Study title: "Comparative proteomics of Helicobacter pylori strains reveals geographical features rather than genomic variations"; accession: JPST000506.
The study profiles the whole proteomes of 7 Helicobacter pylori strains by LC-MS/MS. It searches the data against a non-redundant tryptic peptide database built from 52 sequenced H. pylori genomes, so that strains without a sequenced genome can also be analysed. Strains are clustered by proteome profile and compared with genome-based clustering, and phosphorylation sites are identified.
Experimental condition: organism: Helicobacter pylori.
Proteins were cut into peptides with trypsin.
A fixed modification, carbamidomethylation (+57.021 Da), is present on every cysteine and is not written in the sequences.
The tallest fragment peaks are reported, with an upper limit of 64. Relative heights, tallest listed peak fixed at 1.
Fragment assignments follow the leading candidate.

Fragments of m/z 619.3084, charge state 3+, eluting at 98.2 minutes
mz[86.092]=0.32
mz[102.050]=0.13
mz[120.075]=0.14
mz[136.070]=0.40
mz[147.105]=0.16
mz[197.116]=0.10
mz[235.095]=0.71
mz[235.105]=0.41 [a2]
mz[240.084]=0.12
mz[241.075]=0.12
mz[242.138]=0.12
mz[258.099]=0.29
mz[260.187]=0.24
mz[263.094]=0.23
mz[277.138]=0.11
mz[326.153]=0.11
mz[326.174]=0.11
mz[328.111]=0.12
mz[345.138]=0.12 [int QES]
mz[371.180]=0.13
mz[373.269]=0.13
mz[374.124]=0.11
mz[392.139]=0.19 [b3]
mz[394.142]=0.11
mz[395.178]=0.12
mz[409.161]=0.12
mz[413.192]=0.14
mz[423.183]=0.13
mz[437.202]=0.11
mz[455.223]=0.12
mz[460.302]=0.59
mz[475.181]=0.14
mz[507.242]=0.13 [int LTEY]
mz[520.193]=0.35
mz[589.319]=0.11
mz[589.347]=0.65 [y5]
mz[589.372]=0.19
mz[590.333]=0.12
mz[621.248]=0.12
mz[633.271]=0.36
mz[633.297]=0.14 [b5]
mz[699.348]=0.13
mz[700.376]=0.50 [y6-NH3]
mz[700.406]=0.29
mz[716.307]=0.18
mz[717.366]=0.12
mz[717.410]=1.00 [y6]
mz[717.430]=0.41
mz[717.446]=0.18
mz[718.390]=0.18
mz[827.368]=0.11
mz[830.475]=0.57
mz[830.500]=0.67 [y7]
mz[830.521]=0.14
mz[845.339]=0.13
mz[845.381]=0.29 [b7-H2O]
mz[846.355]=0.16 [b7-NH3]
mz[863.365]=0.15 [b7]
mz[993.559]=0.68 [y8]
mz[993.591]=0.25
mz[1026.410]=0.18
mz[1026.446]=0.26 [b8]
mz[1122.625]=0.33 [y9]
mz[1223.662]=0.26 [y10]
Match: DFEQLTEYLQESLLK - near certain, 99%
Monoisotopic mass: 1854.9251 Da
Precursor mass error: -11.7 ppm
Share of listed intensity explained: 38%
Backbone bonds with an ion: 7 of 14
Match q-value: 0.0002
Source protein: D-glycero-beta-D-manno-heptose-1,7-bisphosphate 7-phosphatase (gmhB, Q9ZKY8)
Organism: Helicobacter pylori
Residues whose order the peaks leave open: D1-E3, Q4-L5, E11-K15